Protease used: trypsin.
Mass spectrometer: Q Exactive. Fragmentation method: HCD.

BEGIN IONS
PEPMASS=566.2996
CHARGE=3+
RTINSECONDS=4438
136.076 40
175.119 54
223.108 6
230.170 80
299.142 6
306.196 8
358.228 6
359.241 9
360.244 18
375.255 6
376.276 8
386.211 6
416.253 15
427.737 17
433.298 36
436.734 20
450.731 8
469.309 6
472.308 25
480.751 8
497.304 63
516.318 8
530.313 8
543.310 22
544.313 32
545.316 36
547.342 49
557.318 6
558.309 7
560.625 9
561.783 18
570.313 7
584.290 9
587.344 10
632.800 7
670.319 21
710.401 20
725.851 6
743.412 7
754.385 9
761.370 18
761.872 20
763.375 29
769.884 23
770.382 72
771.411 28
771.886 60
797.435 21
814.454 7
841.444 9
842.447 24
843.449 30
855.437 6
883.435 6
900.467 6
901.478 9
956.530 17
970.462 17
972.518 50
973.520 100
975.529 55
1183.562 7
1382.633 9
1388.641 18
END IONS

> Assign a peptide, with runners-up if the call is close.
1. (+229.16)-QRPC(+57.02)Q(+0.98)SYNGK(+229.16) (0.99)

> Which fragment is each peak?
ion	m/z
tag ion	230.170
b2-NH3	497.304
y3	547.342
immonium Y	136.076
y2	433.298
b4	771.411
y5	797.435
y4	710.401
b6-NH3	970.462
precursor-NH3 3+	560.625
b4-NH3	754.385
y1	376.276
b5 2+	450.731
y3-NH3	530.313
b3 2+	306.196
y8	1183.562
b8 2+	632.800
b5-NH3	883.435
b4 2+	386.211
b1	358.228

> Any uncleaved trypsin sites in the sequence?
None were missed.

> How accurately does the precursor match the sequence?
The calculated m/z is 566.2996, so the error is +0.1 ppm.